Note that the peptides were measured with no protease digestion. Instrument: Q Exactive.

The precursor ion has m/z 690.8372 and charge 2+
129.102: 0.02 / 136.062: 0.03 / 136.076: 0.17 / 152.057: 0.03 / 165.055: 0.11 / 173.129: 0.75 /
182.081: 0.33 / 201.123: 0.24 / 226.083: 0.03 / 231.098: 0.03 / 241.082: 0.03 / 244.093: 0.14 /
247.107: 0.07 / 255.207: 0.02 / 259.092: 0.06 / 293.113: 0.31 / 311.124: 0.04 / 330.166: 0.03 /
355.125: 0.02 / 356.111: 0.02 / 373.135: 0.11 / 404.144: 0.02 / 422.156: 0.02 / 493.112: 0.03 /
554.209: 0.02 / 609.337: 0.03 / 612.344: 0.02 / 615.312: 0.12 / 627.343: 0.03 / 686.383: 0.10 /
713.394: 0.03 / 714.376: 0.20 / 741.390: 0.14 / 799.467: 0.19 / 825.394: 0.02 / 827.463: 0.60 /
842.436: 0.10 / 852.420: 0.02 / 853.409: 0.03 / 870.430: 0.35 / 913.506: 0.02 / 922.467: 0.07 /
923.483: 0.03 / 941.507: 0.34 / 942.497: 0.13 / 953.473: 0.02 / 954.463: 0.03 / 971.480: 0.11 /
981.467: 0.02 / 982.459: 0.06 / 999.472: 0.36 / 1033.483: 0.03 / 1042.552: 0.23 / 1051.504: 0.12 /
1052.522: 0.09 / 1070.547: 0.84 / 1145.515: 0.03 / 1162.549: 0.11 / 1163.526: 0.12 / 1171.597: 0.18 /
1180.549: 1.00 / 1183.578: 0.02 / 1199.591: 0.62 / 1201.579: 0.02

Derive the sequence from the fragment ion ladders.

At charge 2+, a precursor m/z of 690.8372 gives a neutral mass of 1379.660 Da.

From a start of water plus a proton (19.018), the y ions read from the C-terminal end:
y1 182.081: +163.063 = Y
y2 311.124: +129.043 = E
y4 554.209: +243.085 = tentatively D + Q, or E + N, or G + W, order unknown
y ion 922.467: +368.258 = an unread stretch
y ion 1051.504: +129.037 = E
y ion 1180.549: +129.045 = E
The gap from the last y ion to the whole peptide (MH+) is 200.12, which corresponds to tentatively L/I + S, or T + V, order unknown

b series, N-terminal residue first, counted from a proton (1.007):
b2 201.123: +200.116 = tentatively L/I + S, or T + V, order unknown
b3 330.166: +129.043 = E
b5 615.312: +285.146 = tentatively E + R, or V + W, order unknown
b6 714.376: +99.064 = V
b7 827.463: +113.087 = L/I
b8 941.507: +114.044 = N
b9 1070.547: +129.040 = E
b10 1199.591: +129.044 = E
Beyond the last b ion, up to the whole peptide (MH+, less water): 163.07 = Y

The complement of y 922.467 lies 156.10 from b 615.312: R

From these steps alone: [gap 200.116]EERVLNEEY. L stands for leucine or isoleucine, which have the same mass.

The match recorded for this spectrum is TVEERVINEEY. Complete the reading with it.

200.116 Da is TV, whose residues add up to 200.116.
Whole peptide: calculated 1379.657 Da, measured 1379.660.

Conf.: 99%
Ion assignments:
* 136.08 = Imm-Y
* 173.13 = a2
* 182.08 = y1
* 201.12 = b2
* 226.08 = int(NE-H2O)
* 231.10 = int(EE-CO)
* 241.08 = int(EE-H2O)
* 244.09 = int(NE)
* 259.09 = int(EE)
* 293.11 = y2-H2O
* 311.12 = y2
* 330.17 = b3
* 355.13 = int(NEE-H2O)
* 373.14 = int(NEE)
* 422.16 = y3-H2O
* 554.21 = y4
* 615.31 = b5
* 686.38 = a6
* 714.38 = b6
* 799.47 = a7
* 827.46 = b7
* 913.51 = a8
* 922.47 = y7
* 941.51 = b8
* 1042.55 = a9
* 1051.50 = y8
* 1070.55 = b9
* 1163.53 = y9-NH3
* 1171.60 = a10
* 1180.55 = y9
* 1199.59 = b10